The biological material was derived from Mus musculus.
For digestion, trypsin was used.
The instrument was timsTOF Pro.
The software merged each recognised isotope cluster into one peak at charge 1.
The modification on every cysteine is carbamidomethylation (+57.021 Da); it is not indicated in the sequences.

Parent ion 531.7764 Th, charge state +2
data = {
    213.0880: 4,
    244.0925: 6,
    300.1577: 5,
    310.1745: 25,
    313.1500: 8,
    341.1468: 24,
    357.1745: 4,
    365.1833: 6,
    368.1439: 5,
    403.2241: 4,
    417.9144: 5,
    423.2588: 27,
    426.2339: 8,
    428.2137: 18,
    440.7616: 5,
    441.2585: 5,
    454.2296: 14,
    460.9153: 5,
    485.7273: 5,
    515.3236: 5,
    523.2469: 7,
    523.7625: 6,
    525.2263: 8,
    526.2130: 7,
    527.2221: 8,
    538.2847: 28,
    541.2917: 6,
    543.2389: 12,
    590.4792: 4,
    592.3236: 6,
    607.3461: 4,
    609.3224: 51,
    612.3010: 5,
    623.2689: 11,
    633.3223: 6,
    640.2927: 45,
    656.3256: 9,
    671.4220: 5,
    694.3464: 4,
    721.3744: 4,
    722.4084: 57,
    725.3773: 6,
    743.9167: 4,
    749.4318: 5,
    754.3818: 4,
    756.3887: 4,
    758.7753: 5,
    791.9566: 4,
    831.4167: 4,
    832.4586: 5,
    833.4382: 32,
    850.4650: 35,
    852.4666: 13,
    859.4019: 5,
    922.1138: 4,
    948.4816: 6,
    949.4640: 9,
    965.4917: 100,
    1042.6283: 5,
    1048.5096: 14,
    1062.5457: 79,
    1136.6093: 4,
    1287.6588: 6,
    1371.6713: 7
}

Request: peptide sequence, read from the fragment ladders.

Given a precursor m/z of 531.7764 and a charge of 2+, the neutral mass equals 1061.538 Da.

The y series is read from the C-terminus and starts from water plus a proton (19.018):
y2 310.1745: +291.1567 = tentatively K + Y, order unknown
y3 423.2588: +113.0843 = L/I
y4 538.2847: +115.0259 = D
y5 609.3224: +71.0377 = A
y6 722.4084: +113.0860 = L/I
y7 850.4650: +128.0566 = Q
y8 965.4917: +115.0267 = D
End of the y ladder to MH+: 97.05 = P

The b ladder begins at 1.007 (a proton) and is read from the N-terminus:
b2 213.0880: +212.0807 = tentatively D + P, order unknown
b3 341.1468: +128.0588 = Q
b4 454.2296: +113.0828 = L/I
b 640.2927: +186.0631 = tentatively W, or A + D, or E + G, order unknown
From the last b ion to the whole peptide (MH+ - H2O): 404.24 = a gap of unknown composition

Sequence with mass gaps: PDQLADL<gap 291.1567>. L = Leu or Ile.

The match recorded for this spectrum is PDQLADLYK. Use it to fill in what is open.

291.1567 = YK (calculated 291.158)
The peptide's calculated mass is 1061.539 Da.

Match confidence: almost certain, 99%
Peak assignments: y2+ at 310.17, y3+ at 423.26, y4+ at 538.28, y5+ at 609.32, y6+ at 722.41, y7+ at 850.47, y8+ at 965.49, b2+ at 213.09, b3+ at 341.15, b4+ at 454.23, b6+ at 640.29, y7-H2O+ at 832.46, y7-NH3+ at 833.44, b6-NH3+ at 623.27, a3+ at 313.15, a4+ at 426.23, a6+ at 612.30, parent+ at 1062.55, internal DQ at 244.09, internal DQL at 357.17, internal DQLA at 428.21